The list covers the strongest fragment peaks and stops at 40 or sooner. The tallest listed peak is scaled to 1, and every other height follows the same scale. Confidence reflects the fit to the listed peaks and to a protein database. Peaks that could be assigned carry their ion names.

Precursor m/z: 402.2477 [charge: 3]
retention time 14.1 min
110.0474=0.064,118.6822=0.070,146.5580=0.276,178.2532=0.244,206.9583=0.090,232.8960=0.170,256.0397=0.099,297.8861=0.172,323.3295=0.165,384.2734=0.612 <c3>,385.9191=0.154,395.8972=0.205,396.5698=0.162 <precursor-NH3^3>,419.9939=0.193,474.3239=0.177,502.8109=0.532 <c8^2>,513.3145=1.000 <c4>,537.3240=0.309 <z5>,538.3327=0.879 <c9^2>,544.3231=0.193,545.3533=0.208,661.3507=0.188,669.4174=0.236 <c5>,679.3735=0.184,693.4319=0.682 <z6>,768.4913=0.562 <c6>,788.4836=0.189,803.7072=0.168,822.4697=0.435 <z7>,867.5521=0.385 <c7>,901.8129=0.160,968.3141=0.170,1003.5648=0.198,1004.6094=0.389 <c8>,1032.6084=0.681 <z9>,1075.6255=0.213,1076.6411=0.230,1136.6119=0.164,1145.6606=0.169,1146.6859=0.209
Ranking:
1. RIPERVVHAK [99%]
Molecular formula: C53H93N19O13
Theoretical neutral mass: 1203.7200 Da
Share of listed intensity explained: 59%
Bonds covered: 8 of 9
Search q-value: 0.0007
Neutral mass: 1203.721 Da

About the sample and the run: Sample organism: Homo sapiens. Sample details: clinical group: acute myeloid leukemia; extract: HLA-bound peptides (immunoprecipitation). No enzymatic digestion preceded the measurement of these peptides. Ion dissociation was performed by EThcD.